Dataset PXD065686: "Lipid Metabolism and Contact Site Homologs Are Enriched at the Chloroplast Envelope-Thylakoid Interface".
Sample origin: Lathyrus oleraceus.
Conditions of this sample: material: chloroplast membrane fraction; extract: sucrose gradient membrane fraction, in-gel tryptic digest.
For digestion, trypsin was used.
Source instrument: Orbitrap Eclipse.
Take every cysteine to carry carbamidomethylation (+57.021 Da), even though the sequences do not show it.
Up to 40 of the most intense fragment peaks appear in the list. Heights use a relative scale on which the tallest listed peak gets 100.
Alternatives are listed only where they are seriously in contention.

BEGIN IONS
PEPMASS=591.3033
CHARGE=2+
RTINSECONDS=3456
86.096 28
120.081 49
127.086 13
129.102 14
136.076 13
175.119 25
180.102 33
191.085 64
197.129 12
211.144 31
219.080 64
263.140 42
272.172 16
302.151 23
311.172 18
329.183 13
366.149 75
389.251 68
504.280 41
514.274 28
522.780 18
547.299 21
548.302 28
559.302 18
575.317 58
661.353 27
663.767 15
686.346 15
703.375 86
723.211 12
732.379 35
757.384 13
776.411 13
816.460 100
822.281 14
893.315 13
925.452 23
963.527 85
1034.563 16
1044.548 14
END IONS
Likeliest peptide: M[Oxidation]AFLQAN[Deamidated]ITR
Confidence in the match: 0.99
Mods: oxidation on M1 and deamidation on N7
Chemical formula: C51H84N14O16S
Monoisotopic mass: 1180.5910 Da
Precursor mass error: +0.8 ppm
Measured neutral mass: 1180.592 Da
What each peak is: 175.119 y1 | 389.251 y3 | 504.280 y4 | 575.317 y5 | 703.375 y6 | 816.460 y7 | 963.527 y8 | 1034.563 y9 | 219.080 b2 | 366.149 b3 | 686.346 y6-NH3 | 302.151 b3-CH4SO | 191.085 a2 | 559.302 p-CH4SO²⁺ | 86.096 imm(L/I) | 120.081 imm(F)